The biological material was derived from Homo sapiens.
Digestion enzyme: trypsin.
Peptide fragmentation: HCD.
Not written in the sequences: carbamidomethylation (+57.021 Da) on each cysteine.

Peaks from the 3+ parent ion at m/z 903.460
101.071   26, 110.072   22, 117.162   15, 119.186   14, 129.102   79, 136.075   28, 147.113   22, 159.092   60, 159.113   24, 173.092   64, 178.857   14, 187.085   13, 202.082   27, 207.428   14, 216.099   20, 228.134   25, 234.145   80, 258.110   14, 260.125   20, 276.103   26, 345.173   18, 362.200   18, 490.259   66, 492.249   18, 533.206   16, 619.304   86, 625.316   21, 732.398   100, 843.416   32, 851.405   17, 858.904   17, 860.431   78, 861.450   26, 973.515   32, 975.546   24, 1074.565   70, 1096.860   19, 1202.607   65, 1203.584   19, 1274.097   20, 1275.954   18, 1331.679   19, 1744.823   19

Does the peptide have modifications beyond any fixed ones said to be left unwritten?
Yes, modified as follows: oxidation on M11.

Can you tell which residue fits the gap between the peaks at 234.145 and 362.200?
A gap of 128.055 fits glutamine (Q), residue mass 128.059.

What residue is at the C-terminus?
K = lysine.

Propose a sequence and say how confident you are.
#1 YAKEALNLAQM(+15.99)QEQTLQLEQQSK	98%

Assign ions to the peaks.
- 101.071: immonium Q
- 129.102: y1-H2O
- 136.075: immonium Y
- 147.113: y1
- 173.092: y3-NH3++
- 216.099: int. QS
- 228.134: int. LN
- 234.145: y2
- 258.110: int. QE
- 276.103: int. QM(+15.99)
- 345.173: y3-NH3
- 362.200: y3
- 490.259: y4
- 492.249: b4
- 533.206: int. QM(+15.99)QE
- 619.304: y5
- 625.316: b11++
- 732.398: y6
- 843.416: y7-NH3
- 858.904: y14-H2O++
- 860.431: y7
- 973.515: y8
- 1074.565: y9
- 1331.679: y11